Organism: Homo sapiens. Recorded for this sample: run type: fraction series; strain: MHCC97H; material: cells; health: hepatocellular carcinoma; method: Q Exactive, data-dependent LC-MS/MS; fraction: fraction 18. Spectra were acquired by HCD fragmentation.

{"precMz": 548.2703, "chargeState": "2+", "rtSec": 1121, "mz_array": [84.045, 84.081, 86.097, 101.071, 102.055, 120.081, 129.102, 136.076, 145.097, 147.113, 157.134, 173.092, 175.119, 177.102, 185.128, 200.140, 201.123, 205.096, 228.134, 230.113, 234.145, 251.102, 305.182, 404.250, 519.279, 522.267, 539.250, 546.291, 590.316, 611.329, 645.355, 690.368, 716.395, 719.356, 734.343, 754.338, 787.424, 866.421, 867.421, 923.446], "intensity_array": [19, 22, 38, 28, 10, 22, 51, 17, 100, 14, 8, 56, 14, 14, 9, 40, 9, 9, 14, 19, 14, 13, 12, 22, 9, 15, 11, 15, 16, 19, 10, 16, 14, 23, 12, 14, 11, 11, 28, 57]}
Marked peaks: 147.113 y1+ +K; 305.182 y3+ +GT; 404.250 y4+ +V; 519.279 y5+ +D; 590.316 y6+ +A; 719.356 y7+ +E; 866.421 y8+ +F; 923.446 y9+ +G; 173.092 b2+ +TA; 230.113 b3+ +G; 129.102 y1-H2O+; 145.097 a2+; 177.102 internal-GF-CO; 205.096 internal-GF; 84.045 imm E-H2O; 84.081 imm K-NH3; 102.055 imm E; 120.081 imm F
Candidates: {"TAGFEADVGTK": "99%"}
Mods: none | Chemical formula: C47H74N12O18 | Theoretical neutral mass: 1094.5244 Da | Precursor error: +1.5 ppm | Share of listed intensity explained: 57%